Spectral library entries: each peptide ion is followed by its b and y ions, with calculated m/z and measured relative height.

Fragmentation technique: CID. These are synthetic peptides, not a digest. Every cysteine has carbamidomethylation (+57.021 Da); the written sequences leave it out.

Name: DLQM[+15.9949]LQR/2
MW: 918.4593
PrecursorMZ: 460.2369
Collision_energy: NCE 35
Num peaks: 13
175.12 49 y1
229.12 30 b2
282.15 3 y4²⁺
303.18 42 y2
346.18 100 y5²⁺
357.18 19 b3
402.72 14 y6²⁺
416.26 43 y3
504.21 20 b4
563.30 64 y4
617.30 43 b5
691.36 78 y5
745.35 41 b6

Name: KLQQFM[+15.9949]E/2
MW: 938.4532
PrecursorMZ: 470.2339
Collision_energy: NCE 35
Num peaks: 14
148.06 22 y1
242.19 19 b2
249.66 5 b4²⁺
295.10 57 y2
323.19 5 b5²⁺
370.24 79 b3
396.71 65 b6²⁺
442.16 63 y3
498.30 46 b4
570.22 67 y4
645.37 60 b5
698.28 27 y5
792.41 100 b6
811.37 4 y6

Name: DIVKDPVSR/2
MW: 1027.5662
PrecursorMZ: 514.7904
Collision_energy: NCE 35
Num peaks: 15
175.12 3 y1
228.64 8 b4²⁺
229.12 17 b2
229.64 2 y4²⁺
328.19 6 b3
351.20 9 y6²⁺
400.73 31 y7²⁺
456.28 5 b4
457.28 17 y8²⁺
458.27 100 y4
571.31 40 b5
573.30 40 y5
701.39 32 y6
800.46 14 y7
854.46 1 b8

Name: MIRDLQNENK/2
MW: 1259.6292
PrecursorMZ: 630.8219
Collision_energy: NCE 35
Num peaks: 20
245.13 4 b2
261.16 27 y2
373.20 5 y6²⁺
379.20 2 b6²⁺
390.20 5 y3
401.23 10 b3
436.23 3 b7²⁺
500.75 8 b8²⁺
504.24 19 y4
508.76 6 y8²⁺
516.26 50 b4
557.77 6 b9²⁺
565.30 6 y9²⁺
745.38 26 y6
757.40 62 b6
860.41 13 y7
871.45 36 b7
1000.49 100 b8
1016.51 6 y8
1114.53 36 b9

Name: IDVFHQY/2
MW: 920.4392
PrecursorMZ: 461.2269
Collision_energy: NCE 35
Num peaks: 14
182.08 8 y1
229.12 45 b2
310.14 3 y2
328.19 16 b3
347.17 8 y5²⁺
370.69 7 b6²⁺
404.68 1 y6²⁺
447.20 22 y3
475.26 2 b4
594.27 46 y4
612.31 4 b5
693.34 100 y5
740.37 8 b6
808.36 28 y6

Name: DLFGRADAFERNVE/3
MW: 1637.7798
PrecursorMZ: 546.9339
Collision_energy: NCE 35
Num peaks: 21
229.12 14 b2
247.13 1 y2
330.68 3 b6²⁺
376.19 4 b3
388.19 1 b7²⁺
397.20 5 y6²⁺
423.71 7 b8²⁺
432.71 1 y7²⁺
497.24 13 b9²⁺
517.27 5 y4
525.75 1 y9²⁺
561.76 3 b10²⁺
632.31 22 y11²⁺
639.81 3 b11²⁺
646.32 12 y5
696.84 33 b12²⁺
705.84 100 y12²⁺
746.37 51 b13²⁺
775.37 2 b7
793.38 4 y6
846.41 5 b8

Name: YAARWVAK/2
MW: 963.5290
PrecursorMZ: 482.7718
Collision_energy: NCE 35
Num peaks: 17
147.11 15 y1
218.15 23 y2
235.11 10 b2
306.14 2 b3
317.22 4 y3
365.72 12 y6²⁺
374.20 5 b6²⁺
401.24 16 y7²⁺
409.72 4 b7²⁺
462.25 12 b4
503.30 6 y4
648.33 10 b5
659.40 9 y5
730.44 30 y6
747.39 64 b6
801.47 10 y7
818.43 100 b7